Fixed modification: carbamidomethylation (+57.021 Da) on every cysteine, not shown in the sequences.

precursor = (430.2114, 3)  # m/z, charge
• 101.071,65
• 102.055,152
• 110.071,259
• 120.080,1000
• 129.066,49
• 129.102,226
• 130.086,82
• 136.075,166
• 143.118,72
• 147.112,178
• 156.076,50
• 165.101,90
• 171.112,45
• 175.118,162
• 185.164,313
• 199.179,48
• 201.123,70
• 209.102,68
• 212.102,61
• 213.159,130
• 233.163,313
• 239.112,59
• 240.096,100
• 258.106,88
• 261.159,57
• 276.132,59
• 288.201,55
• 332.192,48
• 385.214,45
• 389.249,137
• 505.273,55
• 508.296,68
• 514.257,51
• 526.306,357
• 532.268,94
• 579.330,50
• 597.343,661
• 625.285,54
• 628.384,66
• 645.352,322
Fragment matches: 101.071 [immonium Q], 102.055 [immonium E], 110.071 [immonium H], 120.080 [immonium F], 129.102 [y1-H2O], 130.086 [y1-NH3], 147.112 [y1], 276.132 [b2], 385.214 [y3], 514.257 [y4], 625.285 [y5-H2O]
Suggested sequence: FQQELEETHK 90%
Modified residues: none; Molecular formula: C56H85N15O20; Explained intensity: 36%; Bonds covered: 4 of 9; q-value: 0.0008

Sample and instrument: The proteins had been digested by trypsin. Note that the instrument was Q Exactive. Peaks come from MaxQuant's processed lists, in which most multiply charged fragments are given as 1+.